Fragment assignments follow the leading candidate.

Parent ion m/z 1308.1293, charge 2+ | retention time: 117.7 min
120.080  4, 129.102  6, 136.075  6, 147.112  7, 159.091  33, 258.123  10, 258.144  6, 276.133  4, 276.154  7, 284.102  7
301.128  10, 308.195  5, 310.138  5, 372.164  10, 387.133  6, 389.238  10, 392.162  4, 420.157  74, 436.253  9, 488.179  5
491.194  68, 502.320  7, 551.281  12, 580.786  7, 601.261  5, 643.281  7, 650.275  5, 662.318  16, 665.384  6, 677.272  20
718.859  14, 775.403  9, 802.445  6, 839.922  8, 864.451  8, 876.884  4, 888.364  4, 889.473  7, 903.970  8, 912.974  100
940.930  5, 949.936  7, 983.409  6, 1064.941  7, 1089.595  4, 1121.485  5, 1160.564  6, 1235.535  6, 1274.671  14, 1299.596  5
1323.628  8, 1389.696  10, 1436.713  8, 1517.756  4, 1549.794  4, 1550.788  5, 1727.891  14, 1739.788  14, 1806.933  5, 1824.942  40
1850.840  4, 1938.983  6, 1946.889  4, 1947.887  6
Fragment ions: 129.102 -> y(1)-H2O | 136.075 -> Imm-Y | 147.112 -> y(1) | 159.091 -> Imm-W | 258.123 -> internal-AW | 258.144 -> y(2)-H2O | 276.154 -> y(2) | 301.128 -> internal-WN | 308.195 -> internal-PPL | 372.164 -> internal-AWN | 389.238 -> y(3) | 392.162 -> a(3) | 420.157 -> b(3) | 436.253 -> internal-PPLQ | 491.194 -> b(4) | 502.320 -> y(4) | 551.281 -> internal-PPLQD | 665.384 -> y(5) | 677.272 -> b(5) | 802.445 -> y(6) | 864.451 -> y(16)²⁺ | 888.364 -> b(7) | 889.473 -> y(7) | 903.970 -> y(17)-H2O²⁺ | 912.974 -> y(17)²⁺ | 1089.595 -> y(9) | 1274.671 -> y(12) | 1389.696 -> y(13) | 1517.756 -> y(14) | 1727.891 -> y(16) | 1806.933 -> y(17)-H2O | 1824.942 -> y(17) | 1938.983 -> y(18)
Candidate: C[Pyro-carbamidomethyl]YLAWNPPLQDGGASISHYIIEK (70%); alternatively another sequence or form (30%)

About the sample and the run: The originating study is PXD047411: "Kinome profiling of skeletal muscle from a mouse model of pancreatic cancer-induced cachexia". The biological source of the sample is Mus musculus. Experimental condition: strain: C57BL/6J; material: quadriceps muscle; extract: multiplexed kinase inhibitor bead enrichment. Protein cleavage by trypsin. The instrument in this experiment was Q Exactive HF; ions were fragmented by HCD.